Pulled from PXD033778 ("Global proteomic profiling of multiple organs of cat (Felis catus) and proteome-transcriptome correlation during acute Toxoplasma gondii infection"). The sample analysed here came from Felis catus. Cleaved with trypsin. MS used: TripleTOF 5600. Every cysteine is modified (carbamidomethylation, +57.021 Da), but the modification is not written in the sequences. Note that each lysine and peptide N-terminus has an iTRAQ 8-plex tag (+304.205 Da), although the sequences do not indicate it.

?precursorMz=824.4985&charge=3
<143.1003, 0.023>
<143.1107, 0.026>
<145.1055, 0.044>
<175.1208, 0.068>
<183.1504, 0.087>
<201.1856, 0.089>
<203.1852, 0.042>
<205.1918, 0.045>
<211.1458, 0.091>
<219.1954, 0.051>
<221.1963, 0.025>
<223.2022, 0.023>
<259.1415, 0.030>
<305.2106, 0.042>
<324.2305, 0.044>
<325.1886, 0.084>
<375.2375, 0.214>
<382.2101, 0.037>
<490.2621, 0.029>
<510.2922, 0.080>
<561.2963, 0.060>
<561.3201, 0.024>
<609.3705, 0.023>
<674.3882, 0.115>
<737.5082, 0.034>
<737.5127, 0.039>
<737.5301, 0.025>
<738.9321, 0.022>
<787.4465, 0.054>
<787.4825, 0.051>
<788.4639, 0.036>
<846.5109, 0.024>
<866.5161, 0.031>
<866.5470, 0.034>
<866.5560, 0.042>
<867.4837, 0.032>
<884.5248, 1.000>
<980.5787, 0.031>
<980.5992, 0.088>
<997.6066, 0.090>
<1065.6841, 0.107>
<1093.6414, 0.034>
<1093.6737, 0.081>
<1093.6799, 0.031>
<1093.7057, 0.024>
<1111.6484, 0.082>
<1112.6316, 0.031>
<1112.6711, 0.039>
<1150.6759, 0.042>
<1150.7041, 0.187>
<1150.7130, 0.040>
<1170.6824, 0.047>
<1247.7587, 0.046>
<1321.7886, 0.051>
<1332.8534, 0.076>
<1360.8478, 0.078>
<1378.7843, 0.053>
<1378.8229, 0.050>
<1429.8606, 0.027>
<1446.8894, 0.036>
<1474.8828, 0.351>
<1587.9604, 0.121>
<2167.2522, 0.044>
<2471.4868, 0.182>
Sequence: KEGGLGPLNIPLLADVTR
How sure: near certain, 99%
Mods: only the fixed ones; Mass error: +0.2 ppm; Explained intensity: 78%; Bonds covered: 15 of 17; Protein: Peroxiredoxin-2 (PRDX2, A0ABI8ARQ5)
Assignments: 175.1208 -> y1, 375.2375 -> y3, 490.2621 -> y4, 561.2963 -> y5, 674.3882 -> y6, 787.4825 -> y7, 884.5248 -> y8, 997.6066 -> y9, 1111.6484 -> y10, 1321.7886 -> y12, 1378.8229 -> y13, 737.5127 -> b1, 866.5560 -> b2, 980.5992 -> b4, 1093.6799 -> b5, 1150.7041 -> b6, 1247.7587 -> b7, 1360.8478 -> b8, 1474.8828 -> b9, 1587.9604 -> b10, 259.1415 -> y2-NH3, 866.5161 -> y8-H2O, 867.4837 -> y8-NH3, 980.5787 -> y9-NH3, 1093.6414 -> y10-H2O, 1065.6841 -> a5, 1332.8534 -> a8, 1446.8894 -> a9, 2471.4868 -> precursor, 183.1504 -> int PL-CO, 211.1458 -> int PL, 324.2305 -> int IPL, 325.1886 -> int PLN, 382.2101 -> int GPLN, 510.2922 -> int PLLAD, 305.2106 -> cleaved tag